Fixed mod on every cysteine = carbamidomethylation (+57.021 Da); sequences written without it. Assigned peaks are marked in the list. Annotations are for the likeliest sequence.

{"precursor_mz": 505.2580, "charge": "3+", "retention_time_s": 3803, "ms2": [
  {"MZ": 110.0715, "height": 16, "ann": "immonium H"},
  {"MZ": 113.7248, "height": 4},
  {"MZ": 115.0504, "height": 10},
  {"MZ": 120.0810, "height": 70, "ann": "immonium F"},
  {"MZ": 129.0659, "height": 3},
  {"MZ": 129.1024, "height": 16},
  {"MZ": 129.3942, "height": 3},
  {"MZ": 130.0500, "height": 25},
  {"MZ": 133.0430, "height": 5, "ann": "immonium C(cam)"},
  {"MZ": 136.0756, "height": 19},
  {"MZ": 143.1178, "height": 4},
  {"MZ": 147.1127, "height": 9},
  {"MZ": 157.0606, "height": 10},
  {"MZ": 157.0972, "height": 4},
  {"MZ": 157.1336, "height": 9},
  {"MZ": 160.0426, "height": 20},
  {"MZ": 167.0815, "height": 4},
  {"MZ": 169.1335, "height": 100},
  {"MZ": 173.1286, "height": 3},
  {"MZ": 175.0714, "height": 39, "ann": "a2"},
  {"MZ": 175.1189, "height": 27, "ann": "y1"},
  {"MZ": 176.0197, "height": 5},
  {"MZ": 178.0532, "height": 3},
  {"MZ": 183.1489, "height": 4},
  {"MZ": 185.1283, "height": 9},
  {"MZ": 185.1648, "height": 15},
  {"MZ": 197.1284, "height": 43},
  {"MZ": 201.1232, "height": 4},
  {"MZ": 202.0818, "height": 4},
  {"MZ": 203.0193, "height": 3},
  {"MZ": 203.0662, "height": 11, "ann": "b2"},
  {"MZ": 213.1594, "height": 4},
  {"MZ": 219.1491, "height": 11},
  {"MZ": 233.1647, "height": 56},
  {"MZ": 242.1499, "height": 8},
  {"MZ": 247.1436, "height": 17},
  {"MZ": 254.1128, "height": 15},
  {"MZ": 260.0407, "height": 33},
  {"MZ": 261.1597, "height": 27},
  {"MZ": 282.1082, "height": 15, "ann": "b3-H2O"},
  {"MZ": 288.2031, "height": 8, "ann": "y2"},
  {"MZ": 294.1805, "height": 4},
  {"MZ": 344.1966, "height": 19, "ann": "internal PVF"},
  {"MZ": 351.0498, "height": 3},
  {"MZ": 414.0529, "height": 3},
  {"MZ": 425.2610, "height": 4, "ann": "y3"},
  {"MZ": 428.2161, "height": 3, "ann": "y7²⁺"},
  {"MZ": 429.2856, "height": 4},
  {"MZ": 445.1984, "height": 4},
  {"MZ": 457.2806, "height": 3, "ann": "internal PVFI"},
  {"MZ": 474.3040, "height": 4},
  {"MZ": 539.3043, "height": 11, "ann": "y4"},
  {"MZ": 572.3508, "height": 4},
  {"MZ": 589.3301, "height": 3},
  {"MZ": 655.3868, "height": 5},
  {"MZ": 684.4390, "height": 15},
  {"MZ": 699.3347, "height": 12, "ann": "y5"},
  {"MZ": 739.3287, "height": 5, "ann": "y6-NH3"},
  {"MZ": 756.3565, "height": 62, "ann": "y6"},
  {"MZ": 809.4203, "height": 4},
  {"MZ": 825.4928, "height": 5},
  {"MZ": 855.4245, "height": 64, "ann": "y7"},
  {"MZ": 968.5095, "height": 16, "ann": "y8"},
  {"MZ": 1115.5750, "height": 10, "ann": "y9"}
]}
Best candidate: DSPVFIVGCNHLR
Confidence: 99%
Formula: C66H104N20O19S
Error: +0.9 ppm
Share of listed intensity explained: 41%
Bonds covered: 10 of 12
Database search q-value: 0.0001
Measured neutral mass: 1512.752 Da

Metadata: Proteins were digested with trypsin. MS/MS acquired on Q Exactive.